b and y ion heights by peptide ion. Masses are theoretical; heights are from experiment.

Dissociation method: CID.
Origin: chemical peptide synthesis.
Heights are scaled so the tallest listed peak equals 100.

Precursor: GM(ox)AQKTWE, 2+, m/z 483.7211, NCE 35
```
148.060 Th, 28 (y1)
205.064 Th, 30 (b2)
276.101 Th, 15 (b3)
317.155 Th, 14 (b6(2+))
334.140 Th, 38 (y2)
381.693 Th, 4 (y6(2+))
404.160 Th, 16 (b4)
410.195 Th, 50 (b7(2+))
435.187 Th, 22 (y3)
455.210 Th, 9 (y7(2+))
532.255 Th, 11 (b5)
563.282 Th, 25 (y4)
633.302 Th, 42 (b6)
691.341 Th, 26 (y5)
762.378 Th, 78 (y6)
819.382 Th, 100 (b7)
```

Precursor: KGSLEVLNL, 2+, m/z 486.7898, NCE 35
```
246.145 Th, 39 (y2)
359.229 Th, 20 (y3)
364.221 Th, 16 (b7(2+))
386.240 Th, 8 (b4)
421.243 Th, 36 (b8(2+))
458.297 Th, 12 (y4)
515.282 Th, 20 (b5)
587.340 Th, 4 (y5)
614.351 Th, 70 (b6)
727.435 Th, 99 (b7)
841.478 Th, 100 (b8)
844.477 Th, 1 (y8)
```

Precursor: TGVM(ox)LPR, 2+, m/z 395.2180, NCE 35
```
159.076 Th, 14 (b2)
175.119 Th, 4 (y1)
258.145 Th, 22 (b3)
266.649 Th, 9 (y4(2+))
272.172 Th, 30 (y2)
316.183 Th, 61 (y5(2+))
344.694 Th, 19 (y6(2+))
385.256 Th, 43 (y3)
405.180 Th, 9 (b4)
518.264 Th, 18 (b5)
532.291 Th, 100 (y4)
615.317 Th, 2 (b6)
631.360 Th, 20 (y5)
688.381 Th, 9 (y6)
```

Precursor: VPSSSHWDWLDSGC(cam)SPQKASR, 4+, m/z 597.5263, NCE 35
```
197.128 Th, 3 (b2)
448.698 Th, 13 (b8(2+))
467.232 Th, 5 (y8(2+))
495.743 Th, 29 (y9(2+))
497.905 Th, 5 (y13(3+))
539.259 Th, 76 (y10(2+))
541.738 Th, 18 (b9(2+))
589.342 Th, 21 (y5)
653.314 Th, 39 (y12(2+))
655.794 Th, 18 (b11(2+))
672.971 Th, 8 (y17(3+))
686.394 Th, 13 (y6)
699.310 Th, 3 (b12(2+))
701.982 Th, 16 (y18(3+))
730.992 Th, 42 (y19(3+))
746.354 Th, 29 (y13(2+))
763.343 Th, 100 (y20(3+))
773.426 Th, 5 (y7)
803.868 Th, 16 (y14(2+))
896.390 Th, 8 (b8)
1082.469 Th, 3 (b9)
```

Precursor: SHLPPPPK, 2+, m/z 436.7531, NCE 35
```
147.113 Th, 2 (y1)
225.098 Th, 56 (b2)
244.166 Th, 10 (y2)
266.648 Th, 2 (b5(2+))
315.174 Th, 6 (b6(2+))
324.708 Th, 1 (y6(2+))
338.182 Th, 91 (b3)
341.218 Th, 9 (y3)
363.700 Th, 3 (b7(2+))
393.237 Th, 8 (y7(2+))
532.288 Th, 5 (b5)
535.324 Th, 100 (y5)
629.341 Th, 4 (b6)
648.408 Th, 47 (y6)
726.393 Th, 2 (b7)
```

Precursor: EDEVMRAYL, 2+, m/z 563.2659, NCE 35
```
245.077 Th, 12 (b2)
261.655 Th, 2 (y4(2+))
295.165 Th, 15 (y2)
366.202 Th, 4 (y3)
374.119 Th, 7 (b3)
376.710 Th, 2 (y6(2+))
416.187 Th, 3 (b7(2+))
441.231 Th, 14 (y7(2+))
473.188 Th, 7 (b4)
497.719 Th, 100 (b8(2+))
498.745 Th, 24 (y8(2+))
522.303 Th, 24 (y4)
604.228 Th, 4 (b5)
653.344 Th, 36 (y5)
752.412 Th, 10 (y6)
760.329 Th, 5 (b6)
831.367 Th, 14 (b7)
881.455 Th, 16 (y7)
994.430 Th, 15 (b8)
```

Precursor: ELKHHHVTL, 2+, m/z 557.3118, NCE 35
```
233.150 Th, 33 (y2)
303.672 Th, 5 (y5(2+))
332.218 Th, 12 (y3)
371.229 Th, 19 (b3)
436.248 Th, 38 (y7(2+))
441.241 Th, 100 (b7(2+))
469.277 Th, 47 (y4)
491.764 Th, 100 (b8(2+))
492.791 Th, 73 (y8(2+))
508.288 Th, 20 (b4)
606.336 Th, 31 (y5)
645.347 Th, 19 (b5)
743.395 Th, 44 (y6)
782.406 Th, 9 (b6)
871.490 Th, 5 (y7)
881.474 Th, 11 (b7)
982.522 Th, 2 (b8)
```

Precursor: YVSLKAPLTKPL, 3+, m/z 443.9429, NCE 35
```
132.102 Th, 1 (y1)
229.155 Th, 3 (y2)
263.139 Th, 18 (b2)
331.697 Th, 2 (b6(2+))
334.721 Th, 6 (y6(2+))
350.171 Th, 1 (b3)
357.250 Th, 1 (y3)
370.239 Th, 3 (y7(2+))
380.224 Th, 1 (b7(2+))
434.287 Th, 7 (y8(2+))
458.297 Th, 3 (y4)
490.829 Th, 4 (y9(2+))
534.345 Th, 100 (y10(2+))
571.381 Th, 3 (y5)
583.879 Th, 10 (y11(2+))
591.350 Th, 1 (b5)
599.863 Th, 9 (b11(2+))
662.387 Th, 1 (b6)
668.434 Th, 2 (y6)
739.471 Th, 1 (y7)
```

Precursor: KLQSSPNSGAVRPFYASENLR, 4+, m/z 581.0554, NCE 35
```
309.664 Th, 18 (y5(2+))
345.182 Th, 14 (y6(2+))
370.245 Th, 14 (b3)
378.206 Th, 9 (b7(2+))
402.246 Th, 23 (y3)
421.722 Th, 32 (b8(2+))
426.714 Th, 9 (y7(2+))
441.577 Th, 23 (b13(3+))
450.233 Th, 9 (b9(2+))
485.751 Th, 18 (b10(2+))
493.928 Th, 9 (y13(3+))
522.939 Th, 23 (y14(3+))
531.289 Th, 23 (y4)
535.285 Th, 9 (b11(2+))
544.309 Th, 41 (b5)
593.304 Th, 32 (y16(3+))
597.644 Th, 9 (b17(3+))
618.321 Th, 68 (y5)
622.315 Th, 9 (y17(3+))
626.825 Th, 14 (y10(2+))
651.326 Th, 14 (y18(3+))
676.359 Th, 100 (y11(2+))
689.358 Th, 18 (y6)
711.878 Th, 50 (y12(2+))
731.706 Th, 18 (y20(3+))
735.397 Th, 27 (b14(2+))
740.389 Th, 86 (y13(2+))
755.405 Th, 23 (b7)
783.905 Th, 45 (y14(2+))
816.928 Th, 55 (b15(2+))
842.437 Th, 9 (b8)
852.421 Th, 36 (y7)
```

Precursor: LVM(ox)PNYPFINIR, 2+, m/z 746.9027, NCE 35
```
360.195 Th, 22 (b3)
402.246 Th, 6 (y3)
515.330 Th, 1 (y4)
567.309 Th, 6 (y9(2+))
571.291 Th, 2 (b5)
640.826 Th, 100 (y10(2+))
690.361 Th, 3 (y11(2+))
734.354 Th, 13 (b6)
759.451 Th, 29 (y6)
922.515 Th, 5 (y7)
1036.557 Th, 2 (y8)
1091.559 Th, 4 (b9)
1133.610 Th, 90 (y9)
1280.646 Th, 2 (y10)
1318.686 Th, 2 (b11)
```